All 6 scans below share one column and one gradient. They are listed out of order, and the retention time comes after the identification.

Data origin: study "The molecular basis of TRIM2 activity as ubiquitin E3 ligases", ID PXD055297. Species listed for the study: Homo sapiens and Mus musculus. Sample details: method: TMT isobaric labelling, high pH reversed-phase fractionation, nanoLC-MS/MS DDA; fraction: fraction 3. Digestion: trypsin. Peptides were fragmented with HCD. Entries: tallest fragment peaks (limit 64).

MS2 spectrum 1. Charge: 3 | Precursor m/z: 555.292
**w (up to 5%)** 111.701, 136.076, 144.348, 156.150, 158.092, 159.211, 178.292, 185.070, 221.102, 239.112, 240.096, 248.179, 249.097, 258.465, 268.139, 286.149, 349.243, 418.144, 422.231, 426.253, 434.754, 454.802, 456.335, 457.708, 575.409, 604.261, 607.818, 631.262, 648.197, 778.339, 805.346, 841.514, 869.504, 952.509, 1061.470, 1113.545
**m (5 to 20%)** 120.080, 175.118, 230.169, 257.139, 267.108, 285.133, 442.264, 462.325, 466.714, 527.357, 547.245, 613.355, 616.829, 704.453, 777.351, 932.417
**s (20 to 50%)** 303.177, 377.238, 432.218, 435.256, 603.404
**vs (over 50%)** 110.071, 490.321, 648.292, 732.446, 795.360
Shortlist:
#1 [+229.1629]-FLLEHFTDEQR - 99%
Peak annotations: 175.118 (y(1)), 303.177 (y(2)), 432.218 (y(3)), 547.245 (y(4)), 648.292 (y(5)), 795.360 (y(6)), 932.417 (y(7)), 466.714 (y(7)++), 1061.470 (y(8)), 377.238 (b(1)), 490.321 (b(2)), 603.404 (b(3)), 732.446 (b(4)), 869.504 (b(5)), 435.256 (b(5)++), 616.829 (b(8)++), 158.092 (y(1)-NH3), 286.149 (y(2)-NH3), 631.262 (y(5)-NH3), 777.351 (y(6)-H2O), 778.339 (y(6)-NH3), 457.708 (y(7)-H2O++), 426.253 (b(5)-H2O++), 607.818 (b(8)-H2O++), 349.243 (a(1)), 462.325 (a(2)), 575.409 (a(3)), 704.453 (a(4)), 841.514 (a(5)), 239.112 (int(EH-CO)), 249.097 (int(EH-H2O)), 257.139 (int(HF-CO)), 267.108 (int(EH)), 285.133 (int(HF)), 110.071 (immonium H), 120.080 (immonium F), 230.169 (cleaved tag)
Eluted at 68.1 min

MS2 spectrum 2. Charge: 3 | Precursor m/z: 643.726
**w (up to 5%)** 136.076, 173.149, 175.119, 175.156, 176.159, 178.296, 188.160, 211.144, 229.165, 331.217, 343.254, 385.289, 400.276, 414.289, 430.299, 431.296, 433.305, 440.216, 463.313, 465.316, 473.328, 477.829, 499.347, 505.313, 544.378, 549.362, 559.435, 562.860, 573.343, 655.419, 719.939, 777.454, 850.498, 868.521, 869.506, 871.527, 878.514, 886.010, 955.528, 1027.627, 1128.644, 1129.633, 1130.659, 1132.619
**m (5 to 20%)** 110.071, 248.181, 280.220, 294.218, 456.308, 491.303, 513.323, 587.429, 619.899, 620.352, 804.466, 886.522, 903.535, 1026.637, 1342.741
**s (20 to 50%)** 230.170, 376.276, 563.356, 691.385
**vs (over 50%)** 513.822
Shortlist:
#1 [+229.1629]-K[+229.1629]PINDVLAEDK[+229.1629] - 99%
Peak annotations: 376.276 (y(1)), 491.303 (y(2)), 691.385 (y(4)), 804.466 (y(5)), 903.535 (y(6)), 1342.741 (y(10)), 587.429 (b(1)), 294.218 (b(1)++), 456.308 (b(4)++), 1026.637 (b(5)), 513.822 (b(5)++), 563.356 (b(6)++), 619.899 (b(7)++), 655.419 (b(8)++), 719.939 (b(9)++), 777.454 (b(10)++), 505.313 (b(5)-NH3++), 559.435 (a(1)), 211.144 (int(PI)), 440.216 (int(PIND)), 230.170 (cleaved tag)
Eluted at 54.0 min

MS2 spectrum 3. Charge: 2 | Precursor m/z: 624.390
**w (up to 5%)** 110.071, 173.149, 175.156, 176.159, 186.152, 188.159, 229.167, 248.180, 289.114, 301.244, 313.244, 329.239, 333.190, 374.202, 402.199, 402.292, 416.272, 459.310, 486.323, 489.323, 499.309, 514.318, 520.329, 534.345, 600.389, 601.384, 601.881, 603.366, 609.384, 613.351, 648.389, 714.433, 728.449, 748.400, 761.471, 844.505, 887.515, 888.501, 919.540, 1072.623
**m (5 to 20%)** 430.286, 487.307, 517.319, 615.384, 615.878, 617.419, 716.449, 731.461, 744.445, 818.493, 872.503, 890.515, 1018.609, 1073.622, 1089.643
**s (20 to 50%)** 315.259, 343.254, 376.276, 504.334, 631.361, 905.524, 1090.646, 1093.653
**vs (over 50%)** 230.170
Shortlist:
#1 [+229.1629]-ISSNIQK[+229.1629] - 90%
Peak annotations: 376.276 (y(1)), 504.334 (y(2)), 617.419 (y(3)), 731.461 (y(4)), 818.493 (y(5)), 905.524 (y(6)), 343.254 (b(1)), 430.286 (b(2)), 517.319 (b(3)), 631.361 (b(4)), 744.445 (b(5)), 872.503 (b(6)), 486.323 (y(2)-H2O), 487.307 (y(2)-NH3), 600.389 (y(3)-NH3), 714.433 (y(4)-NH3), 887.515 (y(6)-H2O), 888.501 (y(6)-NH3), 499.309 (b(3)-H2O), 613.351 (b(4)-H2O), 315.259 (a(1)), 402.292 (a(2)), 489.323 (a(3)), 603.366 (a(4)), 716.449 (a(5)), 844.505 (a(6)), 615.384 (p-H2O++), 615.878 (p-NH3++), 289.114 (int(SSN)), 402.199 (int(SSNI)), 230.170 (cleaved tag)
Likely interfering peptide: [+229.1629]-VSALQGSK[+229.1629] (2+, m/z 624.39): 416.272 (b(2)), 520.329 (y(3)), 648.389 (y(4)), 728.449 (b(5)), 761.471 (y(5)), 919.540 (y(7))
Eluted at 37.4 min

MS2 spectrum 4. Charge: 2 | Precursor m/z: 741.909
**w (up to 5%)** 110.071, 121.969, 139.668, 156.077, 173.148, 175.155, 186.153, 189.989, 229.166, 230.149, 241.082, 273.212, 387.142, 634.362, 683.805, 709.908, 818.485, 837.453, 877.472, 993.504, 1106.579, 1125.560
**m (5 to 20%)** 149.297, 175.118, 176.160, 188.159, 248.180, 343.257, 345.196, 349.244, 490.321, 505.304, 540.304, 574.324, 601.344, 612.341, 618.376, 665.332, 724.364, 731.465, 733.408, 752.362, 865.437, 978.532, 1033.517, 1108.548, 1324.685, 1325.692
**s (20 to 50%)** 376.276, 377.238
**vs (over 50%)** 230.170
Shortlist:
#1 [+229.1629]-FQC[+57.0215]SLQNK[+229.1629] - 99%
Peak annotations: 376.276 (y(1)), 490.321 (y(2)), 618.376 (y(3)), 731.465 (y(4)), 818.485 (y(5)), 978.532 (y(6)), 1106.579 (y(7)), 377.238 (b(1)), 505.304 (b(2)), 665.332 (b(3)), 752.362 (b(4)), 865.437 (b(5)), 993.504 (b(6)), 601.344 (y(3)-NH3), 349.244 (a(1)), 724.364 (a(4)), 837.453 (a(5)), 733.408 (p-NH3++), 230.170 (cleaved tag)
Eluted at 44.4 min

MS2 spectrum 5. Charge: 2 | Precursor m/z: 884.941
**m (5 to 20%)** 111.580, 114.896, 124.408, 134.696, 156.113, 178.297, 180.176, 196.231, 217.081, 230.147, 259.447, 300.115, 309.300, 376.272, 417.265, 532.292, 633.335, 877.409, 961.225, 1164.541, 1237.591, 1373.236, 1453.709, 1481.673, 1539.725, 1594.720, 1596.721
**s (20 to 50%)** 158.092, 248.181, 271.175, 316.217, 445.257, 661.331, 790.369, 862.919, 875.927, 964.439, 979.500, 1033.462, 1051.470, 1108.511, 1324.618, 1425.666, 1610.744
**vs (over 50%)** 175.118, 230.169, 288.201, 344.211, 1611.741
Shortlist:
#1 [+229.1629]-NTSEESSSLTSELR - 99%
Peak annotations: 175.118 (y(1)), 288.201 (y(2)), 979.500 (y(9)), 1237.591 (y(11)), 1324.618 (y(12)), 1425.666 (y(13)), 344.211 (b(1)), 445.257 (b(2)), 532.292 (b(3)), 661.331 (b(4)), 790.369 (b(5)), 877.409 (b(6)), 964.439 (b(7)), 1051.470 (b(8)), 1164.541 (b(9)), 1481.673 (b(12)), 158.092 (y(1)-NH3), 271.175 (y(2)-NH3), 1033.462 (b(8)-H2O), 316.217 (a(1)), 417.265 (a(2)), 633.335 (a(4)), 875.927 (p-H2O++), 217.081 (int(SE)), 230.169 (cleaved tag)
Eluted at 42.0 min

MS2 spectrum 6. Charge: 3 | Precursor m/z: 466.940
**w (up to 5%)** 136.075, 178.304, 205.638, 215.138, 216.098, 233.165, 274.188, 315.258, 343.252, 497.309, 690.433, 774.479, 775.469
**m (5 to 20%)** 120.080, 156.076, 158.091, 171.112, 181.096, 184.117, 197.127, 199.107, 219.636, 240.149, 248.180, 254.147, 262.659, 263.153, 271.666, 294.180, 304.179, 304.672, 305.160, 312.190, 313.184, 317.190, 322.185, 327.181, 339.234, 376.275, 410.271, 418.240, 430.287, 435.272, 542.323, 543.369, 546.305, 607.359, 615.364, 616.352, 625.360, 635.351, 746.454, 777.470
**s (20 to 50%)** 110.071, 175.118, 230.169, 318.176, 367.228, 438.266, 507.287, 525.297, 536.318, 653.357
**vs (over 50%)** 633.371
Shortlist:
#1 [+229.1629]-HASQLPTLFR - 99%
Peak annotations: 175.118 (y(1)), 322.185 (y(2)), 435.272 (y(3)), 536.318 (y(4)), 633.371 (y(5)), 317.190 (y(5)++), 746.454 (y(6)), 367.228 (b(1)), 184.117 (b(1)++), 438.266 (b(2)), 219.636 (b(2)++), 525.297 (b(3)), 263.153 (b(3)++), 653.357 (b(4)), 327.181 (b(4)++), 158.091 (y(1)-NH3), 304.179 (y(2)-H2O), 305.160 (y(2)-NH3), 418.240 (y(3)-NH3), 615.364 (y(5)-H2O), 507.287 (b(3)-H2O), 254.147 (b(3)-H2O++), 635.351 (b(4)-H2O), 318.176 (b(4)-H2O++), 339.234 (a(1)), 410.271 (a(2)), 497.309 (a(3)), 625.360 (a(4)), 171.112 (int(PT-CO)), 181.096 (int(PT-H2O)), 197.127 (int(TL-H2O)), 199.107 (int(PT)), 215.138 (int(TL)), 216.098 (int(SQ)), 294.180 (int(LPT-H2O)), 312.190 (int(LPT)), 110.071 (immonium H), 120.080 (immonium F), 230.169 (cleaved tag)
Eluted at 52.2 min